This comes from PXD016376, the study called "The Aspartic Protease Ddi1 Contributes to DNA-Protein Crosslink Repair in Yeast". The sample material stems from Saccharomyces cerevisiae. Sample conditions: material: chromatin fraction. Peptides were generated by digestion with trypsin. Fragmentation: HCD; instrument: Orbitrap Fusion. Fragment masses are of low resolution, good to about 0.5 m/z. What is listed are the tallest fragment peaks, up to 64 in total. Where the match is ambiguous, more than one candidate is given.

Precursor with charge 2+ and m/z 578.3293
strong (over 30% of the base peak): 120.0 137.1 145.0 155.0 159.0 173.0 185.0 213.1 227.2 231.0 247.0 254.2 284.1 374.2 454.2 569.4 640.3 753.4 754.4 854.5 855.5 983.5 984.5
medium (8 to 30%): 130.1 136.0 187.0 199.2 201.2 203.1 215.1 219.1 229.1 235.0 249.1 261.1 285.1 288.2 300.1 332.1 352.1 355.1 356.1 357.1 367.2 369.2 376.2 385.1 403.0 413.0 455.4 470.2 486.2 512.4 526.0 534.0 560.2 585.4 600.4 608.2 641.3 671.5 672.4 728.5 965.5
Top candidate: ATETLWSLVK(+8.01), 0.99
Molecular formula: C47[13C]6H86N10[15N]2O16; Calculated mass: 1154.6427 Da; Precursor mass error: +1.2 ppm; Share of listed intensity explained: 53%; Backbone bonds with an ion: 8 of 9; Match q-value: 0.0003; Protein's organism: Saccharomyces cerevisiae
Explained peaks: y1-H2O (137.1), a2 (145.0), y1 (155.0), imm(W) (159.0), b2 (173.0), y2 (254.2), b3-H2O (284.1), y3 (367.2), b4-H2O (385.1), b4 (403.0), y4 (454.2), y4 M+1 (455.4), p-H2O 2+ (569.4), y5 (640.3), y5 M+1 (641.3), y6 (753.4), y7 (854.5), y7 M+1 (855.5), y8-H2O (965.5), y8 (983.5), y8 M+1 (984.5)